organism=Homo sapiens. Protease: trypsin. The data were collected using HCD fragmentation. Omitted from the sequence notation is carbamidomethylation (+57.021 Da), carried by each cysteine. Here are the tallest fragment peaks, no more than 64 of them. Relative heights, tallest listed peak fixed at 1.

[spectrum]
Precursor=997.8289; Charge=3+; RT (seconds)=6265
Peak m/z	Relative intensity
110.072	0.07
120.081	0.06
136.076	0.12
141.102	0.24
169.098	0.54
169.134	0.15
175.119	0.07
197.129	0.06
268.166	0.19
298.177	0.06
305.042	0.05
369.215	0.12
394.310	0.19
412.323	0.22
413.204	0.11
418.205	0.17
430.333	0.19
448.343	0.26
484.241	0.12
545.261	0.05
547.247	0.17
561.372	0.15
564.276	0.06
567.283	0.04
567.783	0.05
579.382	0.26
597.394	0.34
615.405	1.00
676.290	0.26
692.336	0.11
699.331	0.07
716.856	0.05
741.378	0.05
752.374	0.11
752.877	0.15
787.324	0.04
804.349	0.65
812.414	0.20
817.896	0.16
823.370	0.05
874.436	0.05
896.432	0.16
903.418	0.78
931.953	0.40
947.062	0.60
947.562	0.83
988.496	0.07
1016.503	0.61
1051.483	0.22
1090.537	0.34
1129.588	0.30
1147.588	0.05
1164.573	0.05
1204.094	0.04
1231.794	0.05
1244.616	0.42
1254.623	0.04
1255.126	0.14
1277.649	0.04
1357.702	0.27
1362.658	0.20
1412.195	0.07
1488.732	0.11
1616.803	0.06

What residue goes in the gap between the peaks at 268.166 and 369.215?
They sit 101.049 apart, and that matches threonine (T) (residue mass 101.048).

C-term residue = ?
It is arginine (R).

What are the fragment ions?
y7 = 903.418; y6 = 804.349; y8 = 1016.503; b2 = 169.098; y10 = 1244.616; b17^2+ = 931.953; y18^2+ = 1090.537; y9 = 1129.588; y11 = 1357.702; y5 = 676.290; a2 = 141.102; b8 = 812.414; y23^2+ = 1362.658; b3 = 268.166; y3 = 418.205; y4 = 547.247; b15^2+ = 817.896; int PV-CO = 169.134; b14^2+ M+1 = 752.877; b5 = 484.241; b4 = 369.215; y12 = 1488.732; b14^2+ = 752.374; int PVTD = 413.204; int PSHLEQ = 692.336; H immonium = 110.072; b18^2+ = 988.496; b7 = 699.331; y24^2+ = 1412.195; y1 = 175.119; int PVT = 298.177; int PSHLE = 564.276; int PV = 197.129; y13 = 1616.803; b11^2+ M+1 = 567.783; b16^2+ = 874.436; y6-NH3 = 787.324; y20^2+ = 1204.094; b11^2+ = 567.283; y21^2+ = 1254.623

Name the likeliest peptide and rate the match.
APVTDTNIPSHLEQMLDILVQEENER
Confidence in the match: confident, 99%
Close rivals: none in contention

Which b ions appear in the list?
b2, b3, b4, b5, b7, b8, b11, b14, b15, b16, b17 and b18.